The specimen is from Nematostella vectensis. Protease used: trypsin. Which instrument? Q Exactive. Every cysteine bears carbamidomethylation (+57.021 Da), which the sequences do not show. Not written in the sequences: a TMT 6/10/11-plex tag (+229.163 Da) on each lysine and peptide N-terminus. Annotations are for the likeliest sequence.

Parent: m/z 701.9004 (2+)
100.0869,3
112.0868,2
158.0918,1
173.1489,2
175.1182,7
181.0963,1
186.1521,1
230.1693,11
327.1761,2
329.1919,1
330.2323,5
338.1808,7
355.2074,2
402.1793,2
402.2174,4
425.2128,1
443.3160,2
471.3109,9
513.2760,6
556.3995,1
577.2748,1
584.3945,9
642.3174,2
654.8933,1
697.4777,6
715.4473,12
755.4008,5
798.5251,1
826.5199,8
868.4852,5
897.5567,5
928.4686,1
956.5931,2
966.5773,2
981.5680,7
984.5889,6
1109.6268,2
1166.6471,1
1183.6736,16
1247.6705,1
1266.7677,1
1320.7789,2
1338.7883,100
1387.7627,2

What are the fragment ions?
112.0868 (imm. R-NH3), 158.0918 (y1-NH3), 175.1182 (y1), 230.1693 (intact tag), 330.2323 (a1), 355.2074 (y3-CH4SO), 402.1793 (y3-NH3), 443.3160 (a2), 471.3109 (b2), 513.2760 (y5-CH4SO), 556.3995 (a3), 577.2748 (y5), 584.3945 (b3), 642.3174 (y6-CH4SO), 697.4777 (b4), 755.4008 (y7-CH4SO), 798.5251 (a5), 826.5199 (b5), 868.4852 (y8-CH4SO), 897.5567 (b6), 956.5931 (a7), 966.5773 (b7-H2O), 981.5680 (y9-CH4SO), 984.5889 (b7)

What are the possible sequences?
QLIIEASPM[+15.9949]R (firm)

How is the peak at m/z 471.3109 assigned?
Peak m/z 471.3109 -> b2: the first 2 residues (QL), charge 1+.

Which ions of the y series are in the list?
y1 and y5.